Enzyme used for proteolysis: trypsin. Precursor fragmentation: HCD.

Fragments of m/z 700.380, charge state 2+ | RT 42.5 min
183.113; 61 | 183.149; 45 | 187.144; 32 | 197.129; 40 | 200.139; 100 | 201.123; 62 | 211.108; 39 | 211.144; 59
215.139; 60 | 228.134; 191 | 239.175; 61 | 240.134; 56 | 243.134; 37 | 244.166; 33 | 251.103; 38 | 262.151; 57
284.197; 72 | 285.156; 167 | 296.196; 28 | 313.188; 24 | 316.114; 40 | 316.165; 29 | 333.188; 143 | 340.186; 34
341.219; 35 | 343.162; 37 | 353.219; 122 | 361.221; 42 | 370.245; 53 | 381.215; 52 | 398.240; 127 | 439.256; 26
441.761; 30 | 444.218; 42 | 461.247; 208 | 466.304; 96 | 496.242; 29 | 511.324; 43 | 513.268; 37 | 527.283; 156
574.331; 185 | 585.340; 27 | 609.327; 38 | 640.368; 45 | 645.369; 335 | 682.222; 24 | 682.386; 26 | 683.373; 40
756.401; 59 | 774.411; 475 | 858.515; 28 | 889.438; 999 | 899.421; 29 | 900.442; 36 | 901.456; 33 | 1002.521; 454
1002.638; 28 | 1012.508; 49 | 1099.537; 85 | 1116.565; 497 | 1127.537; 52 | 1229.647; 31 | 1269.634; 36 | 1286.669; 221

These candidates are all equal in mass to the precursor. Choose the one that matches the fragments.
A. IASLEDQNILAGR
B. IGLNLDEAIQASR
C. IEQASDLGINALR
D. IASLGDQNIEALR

Best fit: B

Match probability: 99%
Peak annotations: 200.139 (int LN-28), 228.134 (int LN), 262.151 (y(2)), 284.197 (b(3)), 285.156 (int GLN), 313.188 (int AIQ), 316.114 (int DEA), 316.165 (y(3)-17), 333.188 (y(3)), 341.219 (int LNL), 343.162 (int NLD), 370.245 (a(4)), 381.215 (b(4)-17), 398.240 (b(4)), 444.218 (y(4)-17), 461.247 (y(4)), 511.324 (b(5)), 574.331 (y(5)), 609.327 (b(6)-17), 645.369 (y(6)), 756.401 (y(7)-18), 774.411 (y(7)), 889.438 (y(8)), 1002.521 (y(9)), 1099.537 (y(10)-17), 1116.565 (y(10)), 1229.647 (y(11)), 1269.634 (y(12)-17), 1286.669 (y(12))